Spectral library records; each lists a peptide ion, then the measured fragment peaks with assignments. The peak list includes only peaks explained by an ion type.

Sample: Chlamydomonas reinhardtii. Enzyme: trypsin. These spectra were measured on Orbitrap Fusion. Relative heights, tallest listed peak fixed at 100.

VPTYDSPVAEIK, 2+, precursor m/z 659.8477
136.076 / 24.8% <imm(Y)>
169.133 / 21.9% <a2>
197.128 / 27.0% <b2>
260.196 / 18.8% <y2>
610.314 / 100.0% <y11(2+)>
656.399 / 19.8% <y6>
743.432 / 31.7% <y7>
858.456 / 20.9% <y8>
1021.518 / 61.9% <y9>
1122.567 / 29.9% <y10>
Est. probability: 0.99